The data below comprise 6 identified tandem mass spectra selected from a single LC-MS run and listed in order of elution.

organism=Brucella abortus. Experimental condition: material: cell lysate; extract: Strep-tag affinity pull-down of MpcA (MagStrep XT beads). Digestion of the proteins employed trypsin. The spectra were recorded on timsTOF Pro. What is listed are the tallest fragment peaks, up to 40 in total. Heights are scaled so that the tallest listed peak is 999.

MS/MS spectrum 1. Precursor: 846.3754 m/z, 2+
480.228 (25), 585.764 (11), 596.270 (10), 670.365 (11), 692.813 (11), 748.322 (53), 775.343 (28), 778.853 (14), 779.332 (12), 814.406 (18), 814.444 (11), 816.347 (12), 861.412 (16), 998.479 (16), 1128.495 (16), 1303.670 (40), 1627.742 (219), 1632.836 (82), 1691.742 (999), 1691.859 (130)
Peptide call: AAM(+15.99)FAGEHINNTEDR
Confidence: 0.90
Alternative assignments: none
Elemental formula: C69H106N22O26S
Mass error: -0.4 ppm
Protein match: Glucose-6-phosphate isomerase (pgi, Q57F73)
Position in protein: 79-93
Fragment assignments: b13-H2O++ at 692.813 | y6+ at 748.322 | y13++ at 775.343 | y7+ at 861.412 | y8+ at 998.479 | p+ at 1691.742

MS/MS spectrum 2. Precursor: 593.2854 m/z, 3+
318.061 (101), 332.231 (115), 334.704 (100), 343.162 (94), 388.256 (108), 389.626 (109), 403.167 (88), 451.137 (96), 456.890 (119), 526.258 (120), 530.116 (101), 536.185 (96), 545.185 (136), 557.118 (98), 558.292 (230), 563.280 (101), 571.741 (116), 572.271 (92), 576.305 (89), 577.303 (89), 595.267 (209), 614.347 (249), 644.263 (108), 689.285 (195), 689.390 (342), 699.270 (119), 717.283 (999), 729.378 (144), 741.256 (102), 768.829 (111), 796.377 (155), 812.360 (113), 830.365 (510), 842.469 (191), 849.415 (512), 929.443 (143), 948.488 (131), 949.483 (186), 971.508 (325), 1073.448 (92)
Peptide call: SVHDDYIVC(+57.02)LEDGKK
Confidence: 0.99
Alternative assignments: none
Elemental formula: C76H120N20O27S
Mass error: -0.5 ppm
Protein match: Transcriptional regulator (BruAb1_0591, Q57EG5)
Position in protein: 72-86
Fragment assignments: y3+ at 332.231 | internal C(+57.02)LE at 403.167 | y5-H2O+ at 558.292 | y5+ at 576.305 | y6+ at 689.390 | b6-H2O+ at 699.270 | b6+ at 717.283 | y13++ at 796.377 | b7-H2O+ at 812.360 | b7+ at 830.365 | y7+ at 849.415 | b8+ at 929.443 | y8+ at 948.488

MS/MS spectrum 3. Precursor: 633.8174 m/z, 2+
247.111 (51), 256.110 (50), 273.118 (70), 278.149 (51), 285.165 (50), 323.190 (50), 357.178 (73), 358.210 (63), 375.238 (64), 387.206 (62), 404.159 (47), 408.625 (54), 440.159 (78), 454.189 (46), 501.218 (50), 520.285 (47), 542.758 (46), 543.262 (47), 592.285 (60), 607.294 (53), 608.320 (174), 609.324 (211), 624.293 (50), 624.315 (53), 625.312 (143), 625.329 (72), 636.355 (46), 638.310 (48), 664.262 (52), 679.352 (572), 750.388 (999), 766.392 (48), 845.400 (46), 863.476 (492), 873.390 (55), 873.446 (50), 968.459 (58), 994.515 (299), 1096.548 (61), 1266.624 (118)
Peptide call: NGTMLAAGQTFR
Confidence: 0.90
Alternative assignments: none
Elemental formula: C53H87N17O17S
Mass error: +1.3 ppm
Protein match: Pyruvate, phosphate dikinase (ppdK, Q57EM2)
Position in protein: 493-504
Fragment assignments: b3+ at 273.118 | internal MLAA at 387.206 | b4+ at 404.159 | y5+ at 608.320 | y6+ at 679.352 | y7+ at 750.388 | y8+ at 863.476 | y9+ at 994.515 | p+ at 1266.624

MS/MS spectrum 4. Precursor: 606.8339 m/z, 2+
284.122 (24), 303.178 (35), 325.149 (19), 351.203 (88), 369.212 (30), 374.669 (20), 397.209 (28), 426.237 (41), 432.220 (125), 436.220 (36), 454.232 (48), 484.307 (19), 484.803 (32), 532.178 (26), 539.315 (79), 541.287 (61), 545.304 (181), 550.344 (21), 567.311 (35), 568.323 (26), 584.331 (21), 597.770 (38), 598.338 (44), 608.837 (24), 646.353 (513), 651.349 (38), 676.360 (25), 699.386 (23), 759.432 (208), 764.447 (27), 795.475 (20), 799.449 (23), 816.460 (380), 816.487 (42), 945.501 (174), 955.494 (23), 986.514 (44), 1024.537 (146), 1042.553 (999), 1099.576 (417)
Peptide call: LGPEGLTLEQR
Confidence: 0.99
Alternative assignments: none
Elemental formula: C52H89N15O18
Mass error: +1.9 ppm
Protein match: IolB protein (BruAb2_0514, Q578K1)
Position in protein: 120-130
Fragment assignments: internal GPE at 284.122 | y2+ at 303.178 | a4+ at 369.212 | b4+ at 397.209 | a5+ at 426.237 | y3+ at 432.220 | b5-H2O+ at 436.220 | b5+ at 454.232 | a6+ at 539.315 | y10-H2O++ at 541.287 | y4+ at 545.304 | b6+ at 567.311 | y5+ at 646.353 | y6+ at 759.432 | y7+ at 816.460 | y8+ at 945.501 | y9-H2O+ at 1024.537 | y9+ at 1042.553 | y10+ at 1099.576

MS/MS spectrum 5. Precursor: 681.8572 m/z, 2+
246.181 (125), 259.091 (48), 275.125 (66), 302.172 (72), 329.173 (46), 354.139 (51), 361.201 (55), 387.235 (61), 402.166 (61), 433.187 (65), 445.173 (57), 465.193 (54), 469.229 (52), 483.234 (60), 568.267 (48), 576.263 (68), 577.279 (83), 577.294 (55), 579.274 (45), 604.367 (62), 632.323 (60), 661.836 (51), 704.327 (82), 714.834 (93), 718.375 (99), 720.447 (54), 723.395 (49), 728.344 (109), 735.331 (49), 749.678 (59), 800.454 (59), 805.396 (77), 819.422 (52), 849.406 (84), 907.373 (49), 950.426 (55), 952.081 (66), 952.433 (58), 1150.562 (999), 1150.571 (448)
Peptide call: VIPGFMAQTGDVK
Confidence: 0.99
Alternative assignments: none
Elemental formula: C61H99N15O18S
Mass error: -1.1 ppm
Protein match: Probable peptidyl-prolyl cis-trans isomerase (ppi, Q57D43)
Position in protein: 75-87
Fragment assignments: y2+ at 246.181 | y3+ at 361.201 | internal PGFM at 433.187 | y12++ at 632.323 | y7+ at 718.375 | y8+ at 849.406 | y11+ at 1150.562

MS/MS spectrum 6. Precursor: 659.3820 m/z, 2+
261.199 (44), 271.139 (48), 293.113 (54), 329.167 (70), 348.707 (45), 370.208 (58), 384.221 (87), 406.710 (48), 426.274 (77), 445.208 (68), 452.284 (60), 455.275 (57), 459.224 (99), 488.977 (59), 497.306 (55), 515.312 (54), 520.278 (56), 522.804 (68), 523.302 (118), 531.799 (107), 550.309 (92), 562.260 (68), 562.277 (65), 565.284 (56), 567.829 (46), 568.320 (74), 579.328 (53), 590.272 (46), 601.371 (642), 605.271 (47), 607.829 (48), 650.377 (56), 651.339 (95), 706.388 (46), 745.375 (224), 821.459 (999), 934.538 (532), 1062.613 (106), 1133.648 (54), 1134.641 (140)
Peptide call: LAAQIGYPLMLK
Confidence: 0.90
Alternative assignments: none
Elemental formula: C62H104N14O15S
Mass error: -2.4 ppm
Protein match: Pyruvate carboxylase (pyc, Q57BA2)
Position in protein: 160-171
Fragment assignments: internal AAQ at 271.139 | internal AQIG at 370.208 | b4+ at 384.221 | b5+ at 497.306 | y9-NH3++ at 523.302 | y9++ at 531.799 | y5+ at 601.371 | p-H2O++ at 650.377 | y7+ at 821.459 | y8+ at 934.538 | y9+ at 1062.613 | y10+ at 1133.648